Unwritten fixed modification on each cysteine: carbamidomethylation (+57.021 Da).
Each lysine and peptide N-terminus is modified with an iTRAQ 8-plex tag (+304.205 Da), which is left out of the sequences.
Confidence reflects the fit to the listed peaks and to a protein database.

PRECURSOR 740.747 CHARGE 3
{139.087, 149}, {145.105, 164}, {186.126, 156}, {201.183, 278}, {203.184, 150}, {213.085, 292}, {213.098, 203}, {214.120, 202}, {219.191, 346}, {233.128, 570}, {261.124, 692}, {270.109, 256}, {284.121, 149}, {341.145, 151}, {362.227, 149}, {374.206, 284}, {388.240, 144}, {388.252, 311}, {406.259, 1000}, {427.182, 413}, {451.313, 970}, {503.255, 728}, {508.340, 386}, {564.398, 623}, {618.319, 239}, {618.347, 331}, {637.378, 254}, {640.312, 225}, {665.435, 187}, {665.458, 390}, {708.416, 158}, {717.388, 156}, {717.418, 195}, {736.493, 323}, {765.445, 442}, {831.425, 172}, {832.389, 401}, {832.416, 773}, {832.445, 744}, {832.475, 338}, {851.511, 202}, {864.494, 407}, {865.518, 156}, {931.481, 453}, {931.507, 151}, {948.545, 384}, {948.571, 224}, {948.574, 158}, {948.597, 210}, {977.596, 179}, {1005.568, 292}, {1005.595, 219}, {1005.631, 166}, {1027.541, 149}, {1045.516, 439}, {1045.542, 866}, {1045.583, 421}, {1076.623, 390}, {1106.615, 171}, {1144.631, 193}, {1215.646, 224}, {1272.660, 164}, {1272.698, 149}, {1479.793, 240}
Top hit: TPDVDVNVAGPDATLK (99%)
Share of listed intensity explained: 40%; Protein: AHNAK nucleoprotein (AHNAK, A0ABI8ARF9); Position in protein: 4968-4983; Measured neutral mass: 2219.219 Da; Order taken from the database: P2-D3
Ions assigned:
{139.087, 149} <unassigned>, {145.105, 164} <unassigned>, {186.126, 156} <unassigned>, {201.183, 278} <unassigned>, {203.184, 150} <unassigned>, {213.085, 292} <unassigned>, {213.098, 203} <unassigned>, {214.120, 202} <unassigned>, {219.191, 346} <unassigned>, {233.128, 570} <unassigned>, {261.124, 692} <unassigned>, {270.109, 256} <int GPD>, {284.121, 149} <unassigned>, {341.145, 151} <int AGPD>, {362.227, 149} <unassigned>, {374.206, 284} <unassigned>, {388.240, 144} <unassigned>, {388.252, 311} <unassigned>, {406.259, 1000} <b_1>, {427.182, 413} <int PDVD>, {451.313, 970} <y_1>, {503.255, 728} <unassigned>, {508.340, 386} <unassigned>, {564.398, 623} <y_2>, {618.319, 239} <unassigned>, {618.347, 331} <b_3>, {637.378, 254} <unassigned>, {640.312, 225} <unassigned>, {665.435, 187} <unassigned>, {665.458, 390} <y_3>, {708.416, 158} <unassigned>, {717.388, 156} <unassigned>, {717.418, 195} <b_4>, {736.493, 323} <y_4>, {765.445, 442} <unassigned>, {831.425, 172} <unassigned>, {832.389, 401} <unassigned>, {832.416, 773} <unassigned>, {832.445, 744} <b_5>, {832.475, 338} <unassigned>, {851.511, 202} <y_5>, {864.494, 407} <unassigned>, {865.518, 156} <unassigned>, {931.481, 453} <unassigned>, {931.507, 151} <b_6>, {948.545, 384} <unassigned>, {948.571, 224} <y_6>, {948.574, 158} <unassigned>, {948.597, 210} <unassigned>, {977.596, 179} <unassigned>, {1005.568, 292} <unassigned>, {1005.595, 219} <y_7>, {1005.631, 166} <unassigned>, {1027.541, 149} <b_7-H2O>, {1045.516, 439} <unassigned>, {1045.542, 866} <b_7>, {1045.583, 421} <unassigned>, {1076.623, 390} <y_8>, {1106.615, 171} <unassigned>, {1144.631, 193} <b_8>, {1215.646, 224} <b_9>, {1272.660, 164} <b_10>, {1272.698, 149} <y_10-NH3>, {1479.793, 240} <unassigned>

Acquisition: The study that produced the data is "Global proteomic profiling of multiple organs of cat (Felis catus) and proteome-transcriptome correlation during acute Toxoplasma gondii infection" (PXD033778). The specimen is from Felis catus. Digested with trypsin. Data were collected on TripleTOF 5600.